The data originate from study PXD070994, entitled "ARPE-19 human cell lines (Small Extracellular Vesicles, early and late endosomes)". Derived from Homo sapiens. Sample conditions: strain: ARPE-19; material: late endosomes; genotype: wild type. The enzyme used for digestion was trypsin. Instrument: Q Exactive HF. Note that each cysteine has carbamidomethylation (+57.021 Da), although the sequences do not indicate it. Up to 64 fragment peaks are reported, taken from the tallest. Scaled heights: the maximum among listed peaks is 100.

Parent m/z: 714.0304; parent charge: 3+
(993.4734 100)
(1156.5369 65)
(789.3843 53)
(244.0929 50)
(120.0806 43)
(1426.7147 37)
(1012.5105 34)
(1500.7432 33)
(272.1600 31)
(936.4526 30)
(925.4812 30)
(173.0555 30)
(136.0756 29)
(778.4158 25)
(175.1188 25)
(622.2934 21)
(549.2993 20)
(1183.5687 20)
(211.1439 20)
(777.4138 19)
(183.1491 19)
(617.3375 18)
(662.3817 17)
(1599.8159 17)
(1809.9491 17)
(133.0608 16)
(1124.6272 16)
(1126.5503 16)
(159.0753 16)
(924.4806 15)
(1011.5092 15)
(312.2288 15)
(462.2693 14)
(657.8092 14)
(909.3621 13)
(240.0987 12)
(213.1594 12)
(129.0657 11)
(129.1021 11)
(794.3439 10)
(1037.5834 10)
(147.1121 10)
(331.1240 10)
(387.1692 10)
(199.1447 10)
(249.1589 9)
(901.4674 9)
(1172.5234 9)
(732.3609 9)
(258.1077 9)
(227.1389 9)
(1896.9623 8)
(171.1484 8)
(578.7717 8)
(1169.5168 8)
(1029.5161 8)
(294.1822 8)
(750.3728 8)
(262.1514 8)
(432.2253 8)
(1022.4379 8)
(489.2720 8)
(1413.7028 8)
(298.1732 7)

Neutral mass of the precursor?
2139.069 Da. Working: subtract the proton mass 1.00728 from the m/z, then multiply by 3.

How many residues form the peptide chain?
The peptide is 20 residues long.

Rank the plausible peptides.
DQSPLVSSSDSPPRPQPAFK, secure

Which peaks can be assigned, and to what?
- 120.0806: imm F
- 129.1021: y1-18
- 147.1121: y1
- 244.0929: b2
- 294.1822: y2
- 298.1732: int(SPL)
- 331.1240: b3
- 462.2693: y4
- 1037.5834: y9
- 1124.6272: y10
- 1413.7028: y13
- 1500.7432: y14
- 1599.8159: y15
- 1809.9491: y17
- 1896.9623: y18